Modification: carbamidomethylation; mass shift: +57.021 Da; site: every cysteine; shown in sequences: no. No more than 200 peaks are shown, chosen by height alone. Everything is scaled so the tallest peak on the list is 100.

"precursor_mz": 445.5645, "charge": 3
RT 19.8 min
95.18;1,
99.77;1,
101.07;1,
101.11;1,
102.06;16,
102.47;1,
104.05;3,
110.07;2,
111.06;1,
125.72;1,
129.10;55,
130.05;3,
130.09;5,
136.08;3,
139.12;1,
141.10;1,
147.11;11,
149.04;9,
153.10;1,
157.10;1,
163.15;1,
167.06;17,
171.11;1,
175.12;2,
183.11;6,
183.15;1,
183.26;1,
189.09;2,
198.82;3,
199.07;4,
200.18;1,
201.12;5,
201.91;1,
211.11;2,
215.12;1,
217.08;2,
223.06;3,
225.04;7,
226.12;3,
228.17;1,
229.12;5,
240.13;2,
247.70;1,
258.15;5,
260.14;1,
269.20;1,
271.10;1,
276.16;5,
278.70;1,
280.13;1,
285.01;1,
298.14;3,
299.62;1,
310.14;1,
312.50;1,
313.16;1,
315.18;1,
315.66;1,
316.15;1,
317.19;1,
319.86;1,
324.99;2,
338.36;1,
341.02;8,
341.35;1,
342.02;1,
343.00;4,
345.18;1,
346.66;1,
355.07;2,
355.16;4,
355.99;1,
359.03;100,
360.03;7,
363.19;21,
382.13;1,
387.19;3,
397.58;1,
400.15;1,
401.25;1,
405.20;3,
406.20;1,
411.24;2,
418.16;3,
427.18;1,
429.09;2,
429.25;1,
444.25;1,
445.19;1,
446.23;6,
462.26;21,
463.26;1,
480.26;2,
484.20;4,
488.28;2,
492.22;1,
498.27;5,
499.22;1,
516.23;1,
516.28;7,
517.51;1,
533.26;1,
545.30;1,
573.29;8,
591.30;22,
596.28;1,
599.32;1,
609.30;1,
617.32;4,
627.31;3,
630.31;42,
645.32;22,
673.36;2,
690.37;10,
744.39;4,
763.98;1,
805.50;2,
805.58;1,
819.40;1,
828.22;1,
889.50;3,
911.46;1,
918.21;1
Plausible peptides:
- KVGGSSEVEVSEK, probability 99%
PTMs: none
Molecular formula: C55H95N15O23
Monoisotopic mass: 1333.6725 Da
Backbone bonds with an ion: 9 of 12
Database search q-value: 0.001
Species: Schistosoma mansoni
Residues the ladder does not order: K1-V2, G3-S5
Marked peaks: 147.11 y1+ | 276.16 y2+ | 363.19 y3+ | 462.26 y4+ | 591.30 y5+ | 690.37 y6+ | 228.17 b2+ | 429.25 b5+ | 516.28 b6+ | 645.32 b7+ | 744.39 b8+ | 129.10 y1-H2O+ | 130.09 y1-NH3+ | 258.15 y2-H2O+ | 345.18 y3-H2O+ | 444.25 y4-H2O+ | 573.29 y5-H2O+ | 411.24 b5-H2O+ | 498.27 b6-H2O+ | 627.31 b7-H2O+ | 101.11 a1+ | 200.18 a2+ | 401.25 a5+ | 488.28 a6+ | 617.32 a7+ | 298.14 SEV-H2O internal | 316.15 SEV internal | 445.19 SEVE internal | 102.06 immonium E | 463.26 y4+ isotope

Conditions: The specimen is from Schistosoma mansoni. Sample details: material: esophageal fragment; time: adult, 45 days after mouse infection. The peptides come from proteins digested with trypsin.